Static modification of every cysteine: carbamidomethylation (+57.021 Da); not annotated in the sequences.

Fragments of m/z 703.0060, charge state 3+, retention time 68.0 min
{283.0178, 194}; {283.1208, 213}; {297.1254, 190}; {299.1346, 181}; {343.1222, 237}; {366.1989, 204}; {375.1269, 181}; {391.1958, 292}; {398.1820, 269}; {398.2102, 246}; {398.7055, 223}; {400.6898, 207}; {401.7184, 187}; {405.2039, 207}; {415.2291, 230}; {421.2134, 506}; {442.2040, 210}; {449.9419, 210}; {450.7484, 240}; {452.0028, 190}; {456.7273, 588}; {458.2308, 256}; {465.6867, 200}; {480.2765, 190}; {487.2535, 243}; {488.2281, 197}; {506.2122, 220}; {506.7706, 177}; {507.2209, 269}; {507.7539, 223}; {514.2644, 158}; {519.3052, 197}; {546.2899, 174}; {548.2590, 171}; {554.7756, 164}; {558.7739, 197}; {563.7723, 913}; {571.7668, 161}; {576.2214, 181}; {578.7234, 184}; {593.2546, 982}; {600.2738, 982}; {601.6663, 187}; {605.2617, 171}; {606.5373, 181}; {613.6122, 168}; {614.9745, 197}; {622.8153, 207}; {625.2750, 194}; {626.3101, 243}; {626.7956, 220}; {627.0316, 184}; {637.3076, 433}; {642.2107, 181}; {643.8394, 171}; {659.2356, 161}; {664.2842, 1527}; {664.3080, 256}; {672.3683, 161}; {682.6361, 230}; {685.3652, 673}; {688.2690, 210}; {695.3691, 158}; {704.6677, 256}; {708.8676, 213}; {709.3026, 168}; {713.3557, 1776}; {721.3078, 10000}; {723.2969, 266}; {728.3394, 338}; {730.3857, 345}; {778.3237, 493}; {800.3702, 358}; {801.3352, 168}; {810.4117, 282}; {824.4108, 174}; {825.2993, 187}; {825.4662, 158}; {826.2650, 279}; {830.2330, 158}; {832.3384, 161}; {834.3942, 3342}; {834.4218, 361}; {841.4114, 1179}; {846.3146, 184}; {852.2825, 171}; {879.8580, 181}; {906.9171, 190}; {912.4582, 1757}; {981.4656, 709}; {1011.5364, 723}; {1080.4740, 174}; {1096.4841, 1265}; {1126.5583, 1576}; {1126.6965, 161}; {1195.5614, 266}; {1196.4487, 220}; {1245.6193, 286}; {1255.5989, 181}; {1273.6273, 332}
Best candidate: LYHADLQAVDFIGASDESR [firm, 99%]
Mods: none
Formula: C92H139N25O32
Error: -2.7 ppm
Bond coverage: 12 of 18
Observed mass: 2105.996 Da
Explained peaks:
297.13: y5^2
391.20: y3
421.21: b7^2
456.73: b8^2
506.21: y4
554.78: b10-H2O^2
563.77: b10^2
576.22: y5-NH3
593.25: y5
600.27: b5
637.31: b11^2
664.28: y6
685.37: a6
713.36: b6
721.31: y7
834.39: y8
841.41: b7
906.92: y17-H2O^2
912.46: b8
981.47: y9
1011.54: b9
1096.48: y10
1126.56: b10
1195.56: y11
1245.62: a11
1255.60: b11-H2O
1273.63: b11

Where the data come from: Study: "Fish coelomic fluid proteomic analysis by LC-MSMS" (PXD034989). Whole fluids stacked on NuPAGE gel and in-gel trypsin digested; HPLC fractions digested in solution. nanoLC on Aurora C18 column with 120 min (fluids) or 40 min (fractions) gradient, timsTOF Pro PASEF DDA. The digestion used trypsin. Acquisition instrument: timsTOF Pro.